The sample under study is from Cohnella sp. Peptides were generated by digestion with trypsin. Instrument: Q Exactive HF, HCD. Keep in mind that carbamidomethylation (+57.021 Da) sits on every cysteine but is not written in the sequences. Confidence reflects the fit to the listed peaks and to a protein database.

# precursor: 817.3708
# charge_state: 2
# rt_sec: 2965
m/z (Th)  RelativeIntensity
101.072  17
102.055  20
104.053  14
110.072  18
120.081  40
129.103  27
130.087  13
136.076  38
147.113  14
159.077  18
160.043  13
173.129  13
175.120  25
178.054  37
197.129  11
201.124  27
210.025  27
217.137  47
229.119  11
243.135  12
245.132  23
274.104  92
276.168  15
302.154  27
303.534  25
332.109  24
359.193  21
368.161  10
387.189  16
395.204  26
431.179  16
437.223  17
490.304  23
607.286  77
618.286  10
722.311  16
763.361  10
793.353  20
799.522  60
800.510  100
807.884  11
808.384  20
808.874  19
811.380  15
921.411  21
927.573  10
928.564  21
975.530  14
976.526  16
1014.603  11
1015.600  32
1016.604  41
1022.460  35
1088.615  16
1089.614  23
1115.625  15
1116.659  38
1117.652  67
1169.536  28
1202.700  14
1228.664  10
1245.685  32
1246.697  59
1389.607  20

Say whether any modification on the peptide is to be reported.
No modifications to list.

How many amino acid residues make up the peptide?
Its length is 14 residues.

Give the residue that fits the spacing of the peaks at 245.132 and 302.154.
That is a gap of 57.022, so it matches glycine (G) (residue mass 57.021).

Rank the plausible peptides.
MIGYFTQADPDYGR
Est. probability: 99%

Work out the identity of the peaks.
Imm-Q 101.072
Imm-M 104.053
Imm-F 120.081
Imm-Y 136.076
y1 175.120
a2 217.137
b2 245.132
b3 302.154
int GYF 368.161
y3 395.204
y5 607.286
y6 722.311
y7 793.353
y8 921.411
y9 1022.460
y10 1169.536
y12 1389.607

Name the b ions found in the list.
b2 and b3.

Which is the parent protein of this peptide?
Catalase (KB449_27805, A0ABT6TPJ9, Cohnella hashimotonis), residues 481 to 494.

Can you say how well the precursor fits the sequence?
Expected m/z 817.3694; deviation +1.7 ppm.

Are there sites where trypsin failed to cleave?
No missed cleavages.